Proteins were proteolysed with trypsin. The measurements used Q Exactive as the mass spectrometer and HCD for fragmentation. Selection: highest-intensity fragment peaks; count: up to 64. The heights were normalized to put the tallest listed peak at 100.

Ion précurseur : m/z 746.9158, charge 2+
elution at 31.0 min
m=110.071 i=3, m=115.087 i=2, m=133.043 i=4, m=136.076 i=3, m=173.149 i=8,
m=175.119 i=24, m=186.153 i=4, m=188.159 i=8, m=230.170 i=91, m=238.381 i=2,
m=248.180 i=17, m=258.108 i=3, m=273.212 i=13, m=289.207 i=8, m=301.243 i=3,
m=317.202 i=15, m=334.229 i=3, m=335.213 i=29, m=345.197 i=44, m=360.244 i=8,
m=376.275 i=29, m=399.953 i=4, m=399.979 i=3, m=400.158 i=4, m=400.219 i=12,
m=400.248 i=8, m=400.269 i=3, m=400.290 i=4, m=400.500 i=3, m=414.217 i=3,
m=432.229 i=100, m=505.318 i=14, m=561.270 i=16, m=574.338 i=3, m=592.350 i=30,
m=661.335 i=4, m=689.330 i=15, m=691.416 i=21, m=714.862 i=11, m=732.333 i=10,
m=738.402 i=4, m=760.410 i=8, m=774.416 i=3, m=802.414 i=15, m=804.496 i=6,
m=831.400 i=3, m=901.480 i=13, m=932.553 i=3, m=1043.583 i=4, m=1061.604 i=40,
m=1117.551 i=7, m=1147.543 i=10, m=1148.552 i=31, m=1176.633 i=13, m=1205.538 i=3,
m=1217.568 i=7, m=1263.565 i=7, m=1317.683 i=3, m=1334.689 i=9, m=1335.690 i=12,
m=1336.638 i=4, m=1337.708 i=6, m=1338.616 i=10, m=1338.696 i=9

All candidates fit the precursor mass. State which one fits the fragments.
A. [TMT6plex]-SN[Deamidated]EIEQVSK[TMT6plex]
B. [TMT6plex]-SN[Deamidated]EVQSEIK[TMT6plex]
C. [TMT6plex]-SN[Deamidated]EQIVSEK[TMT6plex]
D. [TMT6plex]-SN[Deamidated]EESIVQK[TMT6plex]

[TMT6plex]-SN[Deamidated]EQIVSEK[TMT6plex], choice C.

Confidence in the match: secure, 99%
Peak annotations: b2 432.229, intact tag 230.170, y7 1061.604, y3 592.350, y1 376.275, y4 691.416, b3 561.270, b1 317.202, b4 689.330, b5 802.414, y2 505.318, b6 901.480, y8 1176.633, a1 289.207, b8 1117.551, y5 804.496, y7-H2O 1043.583, a4 661.335, prec-NH3++ 738.402, y3-H2O 574.338, y6 932.553, a5 774.416, internal EQ 258.108, b2-H2O 414.217